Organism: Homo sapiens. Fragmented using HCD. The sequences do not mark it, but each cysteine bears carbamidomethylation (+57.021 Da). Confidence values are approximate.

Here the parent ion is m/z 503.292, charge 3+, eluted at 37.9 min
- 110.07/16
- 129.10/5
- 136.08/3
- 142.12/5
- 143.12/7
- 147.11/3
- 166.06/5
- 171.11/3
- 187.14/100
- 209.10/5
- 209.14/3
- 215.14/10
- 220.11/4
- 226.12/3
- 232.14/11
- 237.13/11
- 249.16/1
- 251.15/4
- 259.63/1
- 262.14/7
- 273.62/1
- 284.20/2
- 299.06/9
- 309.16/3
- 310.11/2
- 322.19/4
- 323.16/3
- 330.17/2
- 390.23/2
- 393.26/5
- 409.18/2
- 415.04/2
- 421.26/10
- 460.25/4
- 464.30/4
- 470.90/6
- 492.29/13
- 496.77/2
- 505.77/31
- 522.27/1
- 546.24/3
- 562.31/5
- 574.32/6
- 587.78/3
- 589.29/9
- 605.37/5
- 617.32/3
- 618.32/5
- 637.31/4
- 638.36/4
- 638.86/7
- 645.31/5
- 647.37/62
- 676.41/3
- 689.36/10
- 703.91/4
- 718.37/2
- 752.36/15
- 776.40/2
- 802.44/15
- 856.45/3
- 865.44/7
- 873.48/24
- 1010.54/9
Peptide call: TIGLIHAIANNKDK, firm, 99%
Molecular formula: C66H114N20O20; Source protein: Ubiquitin carboxyl-terminal hydrolase isozyme L3 (UCHL3, P15374); Species: Homo sapiens; Precursor neutral mass: 1506.854 Da; Residues whose order the peaks leave open: G3-L4
Peaks accounted for: a2 at 187.14; y12^2 at 647.37; y9^2 at 505.77; y8 at 873.48; immonium H at 110.07; y7 at 802.44; b2 at 215.14; y6 at 689.36; int GLIH at 421.26; y9 at 1010.54; y2 at 262.14; y12-NH3^2 at 638.86; int IG-CO at 143.12; y10^2 at 562.31; int HA at 209.10; y5 at 618.32; y1-H2O at 129.10; y12-H2O^2 at 638.36; y13^2 at 703.91; int IH at 251.15; int IHA at 322.19; y1 at 147.11; y8-NH3 at 856.45; int IG at 171.11; y9-H2O^2 at 496.77; y3 at 390.23; int IGL at 284.20
Likely interfering peptide: VHVDGHLYELDGR, 3+, precursor 503.92. Ions: y2 at 232.14; b2 at 237.13; y4 at 460.25; y5 at 589.29; b6 at 645.31; y6 at 752.36; y7 at 865.44